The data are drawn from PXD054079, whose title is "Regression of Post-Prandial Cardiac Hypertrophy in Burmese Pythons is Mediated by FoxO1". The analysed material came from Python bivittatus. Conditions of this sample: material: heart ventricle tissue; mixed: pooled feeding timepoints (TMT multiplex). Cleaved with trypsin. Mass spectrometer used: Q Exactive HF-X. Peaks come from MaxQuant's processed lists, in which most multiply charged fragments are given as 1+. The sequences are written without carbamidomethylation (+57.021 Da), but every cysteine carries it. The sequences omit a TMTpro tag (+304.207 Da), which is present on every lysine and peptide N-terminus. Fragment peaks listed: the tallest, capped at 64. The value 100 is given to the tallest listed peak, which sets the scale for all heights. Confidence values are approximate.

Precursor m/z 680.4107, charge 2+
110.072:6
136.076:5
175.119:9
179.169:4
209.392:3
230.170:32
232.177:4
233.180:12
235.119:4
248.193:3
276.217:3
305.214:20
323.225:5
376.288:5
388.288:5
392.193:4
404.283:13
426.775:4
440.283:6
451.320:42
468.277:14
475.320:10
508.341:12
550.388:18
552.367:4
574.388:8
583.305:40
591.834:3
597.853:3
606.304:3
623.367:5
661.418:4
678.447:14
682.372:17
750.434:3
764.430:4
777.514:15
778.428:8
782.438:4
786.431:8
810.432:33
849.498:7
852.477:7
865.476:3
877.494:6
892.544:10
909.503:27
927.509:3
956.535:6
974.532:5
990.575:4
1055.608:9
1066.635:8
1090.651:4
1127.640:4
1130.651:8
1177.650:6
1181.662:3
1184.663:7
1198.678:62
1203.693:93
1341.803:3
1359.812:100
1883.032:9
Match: VAVYN[+0.9840]GK [firm]
Modified residues: deamidation on N5
Molecular formula: C50[13C]14H104N10[15N]4O17
Matched intensity: 33%
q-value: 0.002
From protein: Isoleucine--tRNA ligase, cytoplasmic (IARS, A0A9F3QTX6)
Position in protein: 998-1004
Taxon: Python bivittatus
Neutral mass: 1358.807 Da
Order taken from the database: none
Identified fragments: 136.08: immonium Y; 305.21: tag ion; 376.29: a1; 404.28: b1; 451.32: y1; 475.32: b2; 508.34: y2; 574.39: b3; 623.37: y3; 786.43: y4; 852.48: b5; 909.50: b6; 956.54: y6; 1359.81: precursor